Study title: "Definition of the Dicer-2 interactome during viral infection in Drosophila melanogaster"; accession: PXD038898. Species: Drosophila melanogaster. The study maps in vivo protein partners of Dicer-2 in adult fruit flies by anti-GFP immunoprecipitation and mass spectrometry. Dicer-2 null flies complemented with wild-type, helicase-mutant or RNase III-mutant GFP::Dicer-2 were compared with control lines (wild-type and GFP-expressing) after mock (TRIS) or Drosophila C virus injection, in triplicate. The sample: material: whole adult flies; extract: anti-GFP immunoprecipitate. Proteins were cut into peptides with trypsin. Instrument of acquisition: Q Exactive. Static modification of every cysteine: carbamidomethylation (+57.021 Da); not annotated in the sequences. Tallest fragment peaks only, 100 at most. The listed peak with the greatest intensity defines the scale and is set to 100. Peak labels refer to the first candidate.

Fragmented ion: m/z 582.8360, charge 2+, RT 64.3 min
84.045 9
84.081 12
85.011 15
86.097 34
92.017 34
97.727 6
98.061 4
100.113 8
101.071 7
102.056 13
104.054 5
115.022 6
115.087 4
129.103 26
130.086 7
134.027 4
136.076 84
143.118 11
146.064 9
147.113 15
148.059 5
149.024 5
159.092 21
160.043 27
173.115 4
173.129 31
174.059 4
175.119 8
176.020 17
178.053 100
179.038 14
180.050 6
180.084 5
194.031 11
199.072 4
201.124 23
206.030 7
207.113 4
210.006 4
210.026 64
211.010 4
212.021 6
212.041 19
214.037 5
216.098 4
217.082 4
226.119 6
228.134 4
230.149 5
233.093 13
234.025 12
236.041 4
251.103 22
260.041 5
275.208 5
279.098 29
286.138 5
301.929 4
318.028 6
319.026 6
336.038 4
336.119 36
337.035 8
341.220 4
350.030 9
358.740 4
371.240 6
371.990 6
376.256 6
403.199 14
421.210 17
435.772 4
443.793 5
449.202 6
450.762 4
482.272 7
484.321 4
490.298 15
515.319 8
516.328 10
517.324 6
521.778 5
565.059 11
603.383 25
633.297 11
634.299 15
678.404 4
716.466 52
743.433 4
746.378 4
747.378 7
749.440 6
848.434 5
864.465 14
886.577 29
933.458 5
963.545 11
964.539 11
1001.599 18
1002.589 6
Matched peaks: {"immonium K-NH3": 84.081, "immonium L/I": 86.097, "y1-H2O": 129.103, "y1-NH3": 130.086, "immonium Y": 136.076, "y1": 147.113, "a2": 251.103, "y2": 275.208, "b2": 279.098, "int. DGI": 286.138, "b3": 336.119, "int. ILN": 341.220, "y6(2+)": 358.740, "y3": 376.256, "a4": 421.210, "y8(2+)": 443.793, "b4": 449.202, "y4": 490.298, "y5": 603.383, "y6": 716.466, "y8": 886.577, "y9": 1001.599}
Matches:
1) YDGIILNTKK 0.99
Elemental formula: C53H89N13O16
From protein: Large ribosomal subunit protein uL5 (RpL11, P46222)
Position in protein: 175-184
Protein's organism: Drosophila melanogaster
Measured neutral mass: 1163.657 Da